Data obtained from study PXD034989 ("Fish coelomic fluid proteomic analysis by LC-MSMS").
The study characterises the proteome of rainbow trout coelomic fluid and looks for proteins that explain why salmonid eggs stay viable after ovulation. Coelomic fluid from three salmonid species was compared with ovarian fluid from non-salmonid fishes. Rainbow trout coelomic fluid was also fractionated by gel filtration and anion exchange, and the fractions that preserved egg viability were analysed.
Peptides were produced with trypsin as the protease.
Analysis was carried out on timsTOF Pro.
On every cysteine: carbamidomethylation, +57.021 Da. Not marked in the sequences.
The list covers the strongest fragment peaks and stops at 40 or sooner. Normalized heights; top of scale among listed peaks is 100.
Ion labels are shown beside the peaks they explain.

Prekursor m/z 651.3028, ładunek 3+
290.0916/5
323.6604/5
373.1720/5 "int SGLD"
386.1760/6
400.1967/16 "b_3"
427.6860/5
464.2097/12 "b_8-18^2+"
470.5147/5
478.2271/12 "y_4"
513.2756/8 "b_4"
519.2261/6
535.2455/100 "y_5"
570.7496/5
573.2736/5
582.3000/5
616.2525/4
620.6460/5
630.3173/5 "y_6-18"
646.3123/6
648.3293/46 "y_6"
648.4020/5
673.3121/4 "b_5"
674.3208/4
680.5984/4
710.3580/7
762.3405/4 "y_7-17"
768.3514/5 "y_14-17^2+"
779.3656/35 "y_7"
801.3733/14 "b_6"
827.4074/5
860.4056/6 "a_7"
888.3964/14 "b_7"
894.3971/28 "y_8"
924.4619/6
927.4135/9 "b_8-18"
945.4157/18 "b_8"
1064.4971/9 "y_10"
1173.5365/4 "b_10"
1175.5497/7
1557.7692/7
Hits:
  VHYLCQSGLDMLGSSER [confident, 99%]
Mods: only the fixed ones; Formula: C81H130N24O28S2; Precursor error: -3.2 ppm; Share of listed intensity explained: 77%; Bonds covered: 11 of 16; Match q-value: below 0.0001; Protein match: C3/C5 convertase (LOC113115417, A0A6P6QZQ3); Location: 260-276; Neutral mass: 1950.887 Da